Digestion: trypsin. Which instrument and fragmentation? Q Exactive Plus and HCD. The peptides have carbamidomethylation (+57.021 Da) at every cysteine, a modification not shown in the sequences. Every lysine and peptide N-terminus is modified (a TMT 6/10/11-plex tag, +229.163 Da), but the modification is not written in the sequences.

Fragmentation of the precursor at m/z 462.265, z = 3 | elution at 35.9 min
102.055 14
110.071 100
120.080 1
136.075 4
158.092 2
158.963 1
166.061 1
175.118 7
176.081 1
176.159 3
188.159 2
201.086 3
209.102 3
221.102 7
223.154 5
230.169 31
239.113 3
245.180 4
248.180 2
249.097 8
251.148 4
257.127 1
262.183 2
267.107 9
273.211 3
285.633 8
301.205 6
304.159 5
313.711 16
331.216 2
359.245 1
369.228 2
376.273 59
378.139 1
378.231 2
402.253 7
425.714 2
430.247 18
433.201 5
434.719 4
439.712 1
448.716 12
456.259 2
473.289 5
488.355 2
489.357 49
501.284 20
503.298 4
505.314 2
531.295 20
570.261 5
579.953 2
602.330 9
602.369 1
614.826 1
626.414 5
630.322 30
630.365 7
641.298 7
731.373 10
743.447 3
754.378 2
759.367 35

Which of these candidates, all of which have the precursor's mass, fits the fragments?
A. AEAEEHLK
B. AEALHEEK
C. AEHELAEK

A, AEAEEHLK.

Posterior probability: 99%
Labelled peaks:
- Imm-E, 102.055
- Imm-H, 110.071
- internal-EA, 201.086
- internal-HL-CO, 223.154
- cleaved tag, 230.169
- internal-EH-CO, 239.113
- y2++, 245.180
- internal-EH-H2O, 249.097
- internal-HL, 251.148
- internal-EH, 267.107
- a1+, 273.211
- b1+, 301.205
- y3++, 313.711
- y1-NH3+, 359.245
- y4-H2O++, 369.228
- y1+, 376.273
- y4++, 378.231
- a2+, 402.253
- b2+, 430.247
- b6-H2O++, 439.712
- b6++, 448.716
- parent-H2O+++, 456.259
- a3+, 473.289
- y2+, 489.357
- b3+, 501.284
- a4+, 602.330
- y3+, 626.414
- b4+, 630.322
- a5+, 731.373
- b5+, 759.367